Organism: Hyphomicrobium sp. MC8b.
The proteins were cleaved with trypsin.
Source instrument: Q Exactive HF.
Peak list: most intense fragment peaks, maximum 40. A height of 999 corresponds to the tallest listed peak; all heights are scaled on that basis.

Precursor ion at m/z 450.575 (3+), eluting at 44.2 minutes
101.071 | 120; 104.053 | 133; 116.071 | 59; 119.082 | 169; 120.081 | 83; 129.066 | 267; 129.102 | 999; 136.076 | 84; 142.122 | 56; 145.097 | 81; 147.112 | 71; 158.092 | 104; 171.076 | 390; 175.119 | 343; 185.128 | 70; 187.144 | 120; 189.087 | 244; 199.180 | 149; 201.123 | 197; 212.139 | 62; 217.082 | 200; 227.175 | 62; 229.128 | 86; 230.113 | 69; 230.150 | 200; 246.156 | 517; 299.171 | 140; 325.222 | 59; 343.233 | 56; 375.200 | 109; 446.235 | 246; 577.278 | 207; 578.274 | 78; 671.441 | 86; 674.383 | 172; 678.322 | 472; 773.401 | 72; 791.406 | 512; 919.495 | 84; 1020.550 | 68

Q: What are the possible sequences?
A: TDLTKLTMAEAR, 99%

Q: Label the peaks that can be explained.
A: y1 at 175.119, y2 at 246.156, y3 at 375.200, y4 at 446.235, y5 at 577.278, y6 at 678.322, y7 at 791.406, y8 at 919.495, y9 at 1020.550, b2 at 217.082, y1-NH3 at 158.092, y2-NH3 at 229.128, y7-H2O at 773.401, a2 at 189.087, int(TK-H2O) at 212.139, int(TK) at 230.150, int(LTK-H2O) at 325.222, int(LTK) at 343.233, immonium M at 104.053

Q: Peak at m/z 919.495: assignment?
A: m/z 919.495, ion y8, the last 8 residues (KLTMAEAR), charge 1+.

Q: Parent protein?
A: Glutamyl-tRNA(Gln) amidotransferase subunit A (gatA, A0A1I7N152, Hyphomicrobium facile), residues 2 to 13 (shared; other genes: 1).